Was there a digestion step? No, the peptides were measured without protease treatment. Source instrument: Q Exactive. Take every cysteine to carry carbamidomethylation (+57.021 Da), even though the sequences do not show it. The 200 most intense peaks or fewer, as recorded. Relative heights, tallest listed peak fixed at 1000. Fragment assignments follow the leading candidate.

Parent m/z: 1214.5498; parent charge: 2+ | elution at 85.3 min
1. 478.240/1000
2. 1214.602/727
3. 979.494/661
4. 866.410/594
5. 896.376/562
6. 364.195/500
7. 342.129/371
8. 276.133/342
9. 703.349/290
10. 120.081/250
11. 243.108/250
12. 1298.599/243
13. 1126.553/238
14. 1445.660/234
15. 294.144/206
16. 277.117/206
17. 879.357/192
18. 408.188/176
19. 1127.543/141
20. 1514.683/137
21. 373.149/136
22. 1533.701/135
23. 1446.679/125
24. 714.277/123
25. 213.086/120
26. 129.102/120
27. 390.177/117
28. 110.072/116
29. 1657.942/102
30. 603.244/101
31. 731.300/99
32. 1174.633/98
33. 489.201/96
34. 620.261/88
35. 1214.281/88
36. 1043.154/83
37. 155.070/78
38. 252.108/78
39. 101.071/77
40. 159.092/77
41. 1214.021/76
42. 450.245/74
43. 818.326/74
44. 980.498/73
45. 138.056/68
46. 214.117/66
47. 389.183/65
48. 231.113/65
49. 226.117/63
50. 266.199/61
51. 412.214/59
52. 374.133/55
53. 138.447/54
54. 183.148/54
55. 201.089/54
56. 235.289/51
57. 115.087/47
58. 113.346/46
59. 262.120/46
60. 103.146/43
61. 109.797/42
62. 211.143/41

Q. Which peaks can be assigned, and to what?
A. 294.144 y2 +QF, 408.188 y3 +N, 896.376 y7, 364.195 b3 +(ac)-ALH, 478.240 b4 +N, 703.349 b6 +PQ, 866.410 b7 +Y, 979.494 b8 +I, 1126.553 b9 +F, 1298.599 b11 +GD, 1445.660 b12 +F, 276.133 y2-H2O, 277.117 y2-NH3, 390.177 y3-H2O, 879.357 y7-NH3, 1514.683 b13-H2O, 450.245 a4, 213.086 int(PD), 226.117 int(PQ), 243.108 int(NQ), 252.108 int(HN), 342.129 int(PDE), 731.300 int(PDEFNQ), 101.071 Q immonium, 110.072 H immonium, 120.081 F immonium, 980.498 b8 isotope

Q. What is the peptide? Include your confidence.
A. (ac)-ALHNPQYIFGDFSPDEFNQF [very high, 99%]